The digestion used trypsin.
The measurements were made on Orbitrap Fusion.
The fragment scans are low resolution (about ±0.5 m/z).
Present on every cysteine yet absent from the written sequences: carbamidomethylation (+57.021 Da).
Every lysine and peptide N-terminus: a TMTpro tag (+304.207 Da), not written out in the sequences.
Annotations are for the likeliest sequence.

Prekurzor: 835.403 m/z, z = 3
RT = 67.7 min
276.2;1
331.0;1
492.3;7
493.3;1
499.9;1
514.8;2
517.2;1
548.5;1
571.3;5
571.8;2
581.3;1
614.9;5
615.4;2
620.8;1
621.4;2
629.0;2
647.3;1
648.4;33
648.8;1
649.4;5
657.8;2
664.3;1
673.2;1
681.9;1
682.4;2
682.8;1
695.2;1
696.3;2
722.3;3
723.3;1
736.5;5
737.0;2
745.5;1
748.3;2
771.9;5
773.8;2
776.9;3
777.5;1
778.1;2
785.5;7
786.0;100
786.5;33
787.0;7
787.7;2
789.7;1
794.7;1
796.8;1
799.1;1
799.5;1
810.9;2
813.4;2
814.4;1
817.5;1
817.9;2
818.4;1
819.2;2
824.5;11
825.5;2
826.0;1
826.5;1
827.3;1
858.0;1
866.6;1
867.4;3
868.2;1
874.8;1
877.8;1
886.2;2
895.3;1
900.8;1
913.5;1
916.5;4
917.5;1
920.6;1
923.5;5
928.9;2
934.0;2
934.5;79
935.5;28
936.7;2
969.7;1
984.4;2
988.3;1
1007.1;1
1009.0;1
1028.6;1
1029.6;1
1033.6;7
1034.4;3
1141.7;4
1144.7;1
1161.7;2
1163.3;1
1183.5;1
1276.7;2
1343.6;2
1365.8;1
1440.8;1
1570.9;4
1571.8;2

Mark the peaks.
- 492.3: y4
- 493.3: y4 M+1
- 614.9: b9²⁺
- 621.4: y5
- 648.4: b3
- 722.3: y6
- 723.3: y6 M+1
- 736.5: b11²⁺
- 776.9: b12-H2O²⁺
- 786.0: b12²⁺
- 824.5: b5-H2O
- 916.5: y8-H2O
- 917.5: y8-H2O M+1
- 928.9: y17²⁺
- 934.5: y8
- 935.5: y8 M+1
- 1033.6: y9
- 1034.4: y9 M+1
- 1141.7: b8
- 1161.7: y10
- 1570.9: b12
- 1571.8: b12 M+1

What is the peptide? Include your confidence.
EDVPPADLSDQVPDTESETR
ID confidence: 99%
Alternatives: none in contention

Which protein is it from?
Complement C3 (C3, H9EXI6), residues 960 to 979; it is shared, with other genes numbering 1.

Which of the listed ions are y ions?
y4, y5, y6, y8, y9, y10 and y17.

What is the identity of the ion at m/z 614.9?
The ion observed at m/z 614.9 is b9²⁺. It represents the first 9 residues (EDVPPADLS), charge 2+.